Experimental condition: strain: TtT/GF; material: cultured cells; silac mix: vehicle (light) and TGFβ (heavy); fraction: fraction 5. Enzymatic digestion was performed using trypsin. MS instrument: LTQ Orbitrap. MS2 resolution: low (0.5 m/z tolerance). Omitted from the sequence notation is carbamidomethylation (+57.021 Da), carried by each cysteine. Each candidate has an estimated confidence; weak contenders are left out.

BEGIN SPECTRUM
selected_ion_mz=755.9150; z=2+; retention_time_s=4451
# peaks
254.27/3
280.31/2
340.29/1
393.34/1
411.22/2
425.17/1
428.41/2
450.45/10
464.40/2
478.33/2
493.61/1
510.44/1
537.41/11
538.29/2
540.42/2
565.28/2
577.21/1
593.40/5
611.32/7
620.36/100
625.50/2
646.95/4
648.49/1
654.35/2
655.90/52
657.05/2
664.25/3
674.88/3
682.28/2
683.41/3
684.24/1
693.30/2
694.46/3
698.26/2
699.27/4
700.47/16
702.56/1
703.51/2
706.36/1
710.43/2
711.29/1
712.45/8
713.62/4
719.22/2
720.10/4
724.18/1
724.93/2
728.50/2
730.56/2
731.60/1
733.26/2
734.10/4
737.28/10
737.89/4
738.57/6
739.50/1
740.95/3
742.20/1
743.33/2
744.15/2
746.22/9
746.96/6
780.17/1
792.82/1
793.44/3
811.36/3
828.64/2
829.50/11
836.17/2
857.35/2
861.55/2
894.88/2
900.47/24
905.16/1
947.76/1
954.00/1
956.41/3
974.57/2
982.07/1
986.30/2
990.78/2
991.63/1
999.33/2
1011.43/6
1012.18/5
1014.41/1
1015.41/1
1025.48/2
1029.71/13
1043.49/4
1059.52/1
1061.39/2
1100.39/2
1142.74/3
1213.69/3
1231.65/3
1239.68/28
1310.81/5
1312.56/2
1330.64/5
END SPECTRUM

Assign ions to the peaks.
254.27: b3-H2O | 280.31: y2 | 450.45: y4 | 537.41: y5 | 538.29: y5 M+1 | 593.40: b6-H2O | 611.32: b6 | 620.36: y11 2+ | 654.35: a7 | 655.90: y12 2+ | 683.41: y6-NH3 | 684.24: y6-NH3 M+1 | 700.47: y6 | 746.96: precursor-H2O 2+ | 793.44: b8-H2O | 829.50: y7 | 900.47: y8 | 956.41: b9-H2O | 1011.43: y9-H2O | 1029.71: y9 | 1043.49: b10-H2O | 1142.74: y10 | 1213.69: b12-H2O | 1231.65: b12 | 1239.68: y11 | 1310.81: y12 | 1330.64: b13

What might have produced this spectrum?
{"VTAPLEAEYSGLVR[+6.0201]": "confident, 99%"}

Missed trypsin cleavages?
No site was missed.

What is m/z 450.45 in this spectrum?
The signal at m/z 450.45 corresponds to y4, namely the last 4 residues (GLVR), charge 1+.

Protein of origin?
Integrin alpha-5 (Itga5, P11688), residues 698 to 711.

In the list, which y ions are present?
y2, y4, y5, y6, y7, y8, y9, y10, y11 and y12.